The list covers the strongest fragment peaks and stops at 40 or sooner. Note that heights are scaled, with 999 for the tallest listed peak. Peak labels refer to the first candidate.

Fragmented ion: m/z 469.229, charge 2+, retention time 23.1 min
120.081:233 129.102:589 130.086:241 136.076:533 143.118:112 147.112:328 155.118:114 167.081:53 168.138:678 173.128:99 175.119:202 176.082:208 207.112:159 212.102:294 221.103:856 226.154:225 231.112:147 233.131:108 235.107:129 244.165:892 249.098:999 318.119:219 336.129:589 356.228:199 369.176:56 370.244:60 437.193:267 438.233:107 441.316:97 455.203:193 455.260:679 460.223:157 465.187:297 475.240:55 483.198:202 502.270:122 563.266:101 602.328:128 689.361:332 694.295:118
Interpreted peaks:
147.112 → y1 +K
244.165 → y2 +P
455.260 → y4 +PN
602.328 → y5 +F
689.361 → y6 +S
249.098 → b2 +[-17.0265]-QH
336.129 → b3 +S
483.198 → b4 +F
694.295 → b6 +PN
129.102 → y1-H2O
130.086 → y1-NH3
226.154 → y2-H2O
438.233 → y4-NH3
318.119 → b3-H2O
465.187 → b4-H2O
221.103 → a2
455.203 → a4
460.223 → parent-H2O++
207.112 → int SF-CO
212.102 → int PN
235.107 → int SF
120.081 → imm. F
Best match: [-17.0265]-QHSFPNPK - 99%
PTMs: cyclisation to pyroglutamate on the N-terminus
Chemical formula: C43H60N12O12
Theoretical neutral mass: 936.4454 Da
Cleavages seen: 5 of 7
Residues whose order the peaks leave open: Q1-H2, P5-N6

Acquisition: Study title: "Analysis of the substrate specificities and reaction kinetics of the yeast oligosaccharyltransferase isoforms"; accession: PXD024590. This sample is of Saccharomyces cerevisiae origin. Sample details: strain: BY4742 derivative; material: purified oligosaccharyltransferase complex; genotype: OST3 complex only (ost6 deletion, OST3 overexpression, OST4-1D4 tag); extract: tryptic peptides, EndoH deglycosylated. The digest was prepared with trypsin. The mass spectrometer used was Q Exactive, with HCD as the fragmentation method.